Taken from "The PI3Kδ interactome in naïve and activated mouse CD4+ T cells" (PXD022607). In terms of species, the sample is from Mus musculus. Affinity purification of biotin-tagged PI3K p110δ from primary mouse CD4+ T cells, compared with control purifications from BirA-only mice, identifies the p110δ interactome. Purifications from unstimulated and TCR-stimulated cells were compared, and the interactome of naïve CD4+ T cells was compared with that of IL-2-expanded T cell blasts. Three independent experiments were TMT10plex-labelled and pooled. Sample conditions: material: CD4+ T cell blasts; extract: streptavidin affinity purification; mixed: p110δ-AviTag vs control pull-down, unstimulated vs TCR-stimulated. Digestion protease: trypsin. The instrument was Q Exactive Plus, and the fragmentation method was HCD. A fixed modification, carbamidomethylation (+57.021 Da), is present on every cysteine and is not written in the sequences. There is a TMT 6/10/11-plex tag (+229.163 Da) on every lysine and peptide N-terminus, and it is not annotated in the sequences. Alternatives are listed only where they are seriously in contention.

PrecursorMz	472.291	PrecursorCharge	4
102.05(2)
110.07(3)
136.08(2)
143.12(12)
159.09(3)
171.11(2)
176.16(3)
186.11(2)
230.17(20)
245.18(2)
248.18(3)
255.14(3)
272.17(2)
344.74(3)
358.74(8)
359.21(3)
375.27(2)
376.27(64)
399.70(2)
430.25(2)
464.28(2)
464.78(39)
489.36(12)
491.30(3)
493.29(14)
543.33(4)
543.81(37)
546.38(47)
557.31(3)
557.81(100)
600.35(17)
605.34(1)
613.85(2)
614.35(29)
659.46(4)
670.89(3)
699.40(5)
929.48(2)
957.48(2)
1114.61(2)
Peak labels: 557.81 = b6²⁺ | 376.27 = y1 | 546.38 = y3 | 464.78 = b4²⁺ | 614.35 = b7²⁺ | 230.17 = tag ion | 493.29 = b5²⁺ | 489.36 = y2 | 143.12 = LG-CO internal | 358.74 = b2²⁺ | 699.40 = b9²⁺ | 659.46 = y4 | 670.89 = b8²⁺ | 359.21 = b1 | 1114.61 = b6 | 245.18 = y2²⁺ | 102.05 = imm E | 171.11 = LG internal | 605.34 = b7-H2O²⁺
Proposed peptides:
1. EKPDGELLGIK (high, 99%)
Mods: only the fixed ones
Formula: C77[13C]12H151N16[15N]3O24
Bonds covered: 9 of 10
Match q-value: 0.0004
Protein: Treacle protein (Tcof1, O08784)
Residues: 1250-1260
Organism: Mus musculus
Observed mass: 1885.135 Da
Residues whose order the peaks leave open: P3-D4